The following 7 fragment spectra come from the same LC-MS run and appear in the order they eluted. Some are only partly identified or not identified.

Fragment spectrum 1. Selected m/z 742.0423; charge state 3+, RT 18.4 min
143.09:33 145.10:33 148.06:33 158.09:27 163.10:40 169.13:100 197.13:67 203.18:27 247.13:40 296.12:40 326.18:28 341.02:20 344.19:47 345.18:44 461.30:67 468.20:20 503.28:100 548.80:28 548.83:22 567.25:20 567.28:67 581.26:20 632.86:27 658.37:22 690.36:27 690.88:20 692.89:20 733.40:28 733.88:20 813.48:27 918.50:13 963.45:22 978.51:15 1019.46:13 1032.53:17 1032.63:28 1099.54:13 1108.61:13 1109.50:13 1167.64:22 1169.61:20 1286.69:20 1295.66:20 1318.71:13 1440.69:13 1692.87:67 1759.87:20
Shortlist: {"(+304.21)-M(+15.99)DPK(+304.21)PADSPESTPVE": "fairly confident, 95%"}
Theoretical neutral mass: 2223.1190 Da | Cleavages seen: 8 of 14
Matched peaks:
503.28	b2-CH4SO+
567.28	b2+
1692.87	b10+
344.19	y3+
247.13	y2+
148.06	y1+
1032.63	b4-CH4SO+
632.86	b6++
690.36	b7++
813.48	internal PK(+304.21)PAD
548.83	b4++

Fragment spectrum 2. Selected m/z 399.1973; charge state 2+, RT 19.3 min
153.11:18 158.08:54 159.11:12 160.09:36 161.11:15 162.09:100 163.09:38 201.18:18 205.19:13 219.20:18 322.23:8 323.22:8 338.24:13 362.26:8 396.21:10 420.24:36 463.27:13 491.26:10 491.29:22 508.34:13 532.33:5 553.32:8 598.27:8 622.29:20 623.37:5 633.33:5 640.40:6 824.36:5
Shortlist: none found

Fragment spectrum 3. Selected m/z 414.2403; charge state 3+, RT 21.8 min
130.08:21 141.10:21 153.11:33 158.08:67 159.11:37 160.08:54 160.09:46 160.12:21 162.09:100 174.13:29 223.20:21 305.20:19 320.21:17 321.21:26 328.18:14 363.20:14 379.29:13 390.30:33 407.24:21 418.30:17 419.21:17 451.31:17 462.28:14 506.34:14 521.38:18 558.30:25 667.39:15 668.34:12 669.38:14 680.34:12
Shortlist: no reliable match

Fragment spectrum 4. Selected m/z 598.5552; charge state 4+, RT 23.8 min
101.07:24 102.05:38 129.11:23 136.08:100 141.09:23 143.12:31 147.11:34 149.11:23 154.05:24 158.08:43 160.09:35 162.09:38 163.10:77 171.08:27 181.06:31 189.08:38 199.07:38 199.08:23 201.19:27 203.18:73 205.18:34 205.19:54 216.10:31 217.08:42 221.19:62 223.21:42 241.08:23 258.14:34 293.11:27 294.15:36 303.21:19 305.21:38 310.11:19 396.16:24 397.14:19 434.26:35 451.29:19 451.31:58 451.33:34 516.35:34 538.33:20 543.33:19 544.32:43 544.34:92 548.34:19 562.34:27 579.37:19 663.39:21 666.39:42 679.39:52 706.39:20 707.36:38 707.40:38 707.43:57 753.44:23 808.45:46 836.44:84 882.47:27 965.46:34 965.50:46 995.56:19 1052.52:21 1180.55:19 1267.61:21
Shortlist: unassigned

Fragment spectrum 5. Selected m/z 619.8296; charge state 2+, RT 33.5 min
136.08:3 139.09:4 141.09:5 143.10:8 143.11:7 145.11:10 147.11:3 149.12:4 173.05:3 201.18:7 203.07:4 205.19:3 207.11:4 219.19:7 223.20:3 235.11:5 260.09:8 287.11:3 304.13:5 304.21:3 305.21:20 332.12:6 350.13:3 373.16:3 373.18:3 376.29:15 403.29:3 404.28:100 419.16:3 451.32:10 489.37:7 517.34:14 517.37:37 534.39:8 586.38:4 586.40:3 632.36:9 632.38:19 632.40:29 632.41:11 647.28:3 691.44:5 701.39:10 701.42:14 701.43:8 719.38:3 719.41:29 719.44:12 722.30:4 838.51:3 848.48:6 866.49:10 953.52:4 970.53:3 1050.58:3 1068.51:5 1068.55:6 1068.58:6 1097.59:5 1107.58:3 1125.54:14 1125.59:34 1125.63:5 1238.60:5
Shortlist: no reliable match

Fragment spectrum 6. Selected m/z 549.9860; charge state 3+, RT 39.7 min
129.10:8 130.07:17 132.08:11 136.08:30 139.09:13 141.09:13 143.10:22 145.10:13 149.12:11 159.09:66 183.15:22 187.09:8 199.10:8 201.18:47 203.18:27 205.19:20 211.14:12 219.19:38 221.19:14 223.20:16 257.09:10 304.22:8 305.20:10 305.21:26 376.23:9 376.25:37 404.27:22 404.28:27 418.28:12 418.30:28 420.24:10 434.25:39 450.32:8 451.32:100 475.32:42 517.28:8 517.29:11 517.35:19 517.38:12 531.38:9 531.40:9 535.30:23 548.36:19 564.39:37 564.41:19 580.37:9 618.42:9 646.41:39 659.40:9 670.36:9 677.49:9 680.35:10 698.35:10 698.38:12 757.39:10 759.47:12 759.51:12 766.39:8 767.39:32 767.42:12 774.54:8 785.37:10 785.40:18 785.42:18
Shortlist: {"(+304.21)-ETYSWLLK(+304.21)": "fairly confident, 95%"}
Theoretical neutral mass: 1646.9493 Da | Cleavages seen: 7 of 7
Matched peaks:
451.32	y1+
159.09	W immonium
434.25	b1+
767.39	b4-H2O+
136.08	Y immonium
305.21	cleaved tag
535.30	b2+
564.41	y2+
785.40	b4+
698.38	b3+
517.29	b2-H2O+
680.35	b3-H2O+
670.36	a3+
677.49	y3+

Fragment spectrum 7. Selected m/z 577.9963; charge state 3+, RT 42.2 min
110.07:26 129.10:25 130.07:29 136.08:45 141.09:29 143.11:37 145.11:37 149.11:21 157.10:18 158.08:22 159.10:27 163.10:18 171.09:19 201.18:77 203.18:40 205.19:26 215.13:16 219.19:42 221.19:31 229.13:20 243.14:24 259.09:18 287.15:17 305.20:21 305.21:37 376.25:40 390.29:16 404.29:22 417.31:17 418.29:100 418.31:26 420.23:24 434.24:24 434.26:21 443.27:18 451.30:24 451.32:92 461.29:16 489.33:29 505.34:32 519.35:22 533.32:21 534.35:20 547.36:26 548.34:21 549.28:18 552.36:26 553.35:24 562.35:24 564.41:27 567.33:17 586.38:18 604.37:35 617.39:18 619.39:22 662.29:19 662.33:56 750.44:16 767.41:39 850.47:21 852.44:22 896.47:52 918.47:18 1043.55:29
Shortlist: no peptide assigned

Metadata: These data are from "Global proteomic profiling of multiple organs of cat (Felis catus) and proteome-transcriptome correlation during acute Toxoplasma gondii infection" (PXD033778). Organism: Felis catus. Recorded for this sample: time: 7 days post-infection. The peptides result from digestion with trypsin. MS used: TripleTOF 5600.